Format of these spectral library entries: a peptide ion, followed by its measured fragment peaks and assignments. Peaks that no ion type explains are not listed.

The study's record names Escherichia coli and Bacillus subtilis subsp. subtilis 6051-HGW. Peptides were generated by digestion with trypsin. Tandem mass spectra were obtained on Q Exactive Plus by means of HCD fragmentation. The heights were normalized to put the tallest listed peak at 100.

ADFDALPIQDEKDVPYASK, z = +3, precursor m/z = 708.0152
147.112, int 8 [y1]
159.076, int 11 [a2]
183.149, int 16 [int. LP-CO]
187.071, int 15 [b2]
211.143, int 6 [int. LP]
234.144, int 13 [y2]
235.107, int 15 [int. YA]
263.103, int 27 [int. DF]
300.156, int 2 [int. DAL]
305.182, int 9 [y3]
332.160, int 2 [int. PYA]
334.139, int 29 [b3]
339.201, int 10 [int. PIQ]
373.135, int 5 [int. QDE]
378.130, int 8 [int. DFD]
431.156, int 5 [b4-H2O]
449.167, int 10 [b4]
454.231, int 7 [int. PIQD]
502.193, int 2 [b5-H2O]
520.204, int 10 [b5]
565.299, int 32 [y5]
583.271, int 2 [int. PIQDE]
631.307, int 5 [y11-H2O++]
631.800, int 3 [y11-NH3++]
640.309, int 9 [y11++]
664.367, int 10 [y6]
696.855, int 8 [y12++]
711.365, int 3 [int. PIQDEK]
745.379, int 100 [y13++]
779.395, int 7 [y7]
801.921, int 14 [y14++]
837.442, int 11 [y15++]
894.949, int 10 [y16++]
907.489, int 5 [y8]
968.493, int 6 [y17++]
1036.530, int 7 [y9]
1151.566, int 8 [y10]
1262.585, int 4 [y11-NH3]
1279.623, int 8 [y11]
1489.744, int 11 [y13]
Confidence: firm

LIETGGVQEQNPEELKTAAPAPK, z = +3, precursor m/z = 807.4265
199.181, int 100 [a2]
227.176, int 47 [b2]
244.166, int 33 [y2]
356.218, int 11 [b3]
412.255, int 32 [y4]
483.296, int 12 [y5]
626.359, int 10 [y12++]
655.381, int 12 [y7]
738.890, int 9 [y14-NH3++]
811.934, int 9 [y15++]
867.433, int 7 [y16-NH3++]
875.959, int 12 [y16++]
953.994, int 7 [y18++]
982.503, int 9 [y19++]
983.008, int 13 [y19++ 13C]
1033.033, int 24 [y20++]
1089.054, int 10 [b21++]
1097.554, int 26 [y21++]
1251.681, int 43 [y12]
1365.727, int 8 [y13]
Confidence: firm

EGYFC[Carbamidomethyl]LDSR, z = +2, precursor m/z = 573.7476
84.045, int 8 [imm E-H2O]
86.097, int 17 [imm L/I]
102.055, int 7 [a1]
120.081, int 100 [imm F]
133.043, int 6 [imm C(cam)]
136.076, int 97 [imm Y]
157.108, int 1 [y1-H2O]
158.093, int 2 [y1-NH3]
169.060, int 12 [b2-H2O]
175.119, int 11 [y1]
187.071, int 12 [b2]
244.140, int 1 [y2-H2O]
245.124, int 2 [y2-NH3]
262.151, int 79 [y2]
283.145, int 13 [int. YF-CO]
308.105, int 5 [int. FC[Carbamidomethyl]]
311.139, int 2 [int. YF]
325.649, int 6 [y5++]
332.125, int 9 [b3-H2O]
350.135, int 9 [b3]
377.178, int 29 [y3]
389.146, int 2 [int. C[Carbamidomethyl]LD]
399.185, int 8 [y6++]
479.192, int 9 [b4-H2O]
490.262, int 33 [y4]
632.285, int 4 [y5-H2O]
633.272, int 4 [y5-NH3]
650.292, int 89 [y5]
797.361, int 49 [y6]
960.421, int 6 [y7]
1017.438, int 2 [y8]
Confidence: firm

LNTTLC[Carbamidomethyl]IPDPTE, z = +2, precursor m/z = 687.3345
148.060, int 8 [y1]
228.133, int 18 [b2]
249.109, int 15 [y2]
328.151, int 16 [y3-H2O]
329.181, int 5 [b3]
346.160, int 100 [y3]
411.187, int 6 [int. PDPT]
412.217, int 16 [b4-H2O]
540.231, int 23 [y5-H2O]
558.239, int 65 [y5]
671.325, int 30 [y6]
678.325, int 36 [precursor-H2O++]
685.329, int 9 [b6-H2O]
703.339, int 6 [b6]
798.418, int 14 [b7-H2O]
799.399, int 9 [b7-NH3]
Confidence: firm

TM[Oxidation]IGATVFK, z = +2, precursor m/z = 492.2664
72.082, int 47 [imm V]
74.061, int 66 [a1]
84.081, int 100 [imm K-NH3]
86.097, int 87 [imm L/I]
120.081, int 41 [imm F]
129.102, int 89 [y1-H2O]
147.113, int 36 [y1]
185.092, int 13 [b2-CH4SO]
249.091, int 75 [b2]
294.181, int 44 [y2]
460.264, int 38 [precursor-CH4SO++]
622.352, int 47 [y6]
735.437, int 46 [y7]
Confidence: firm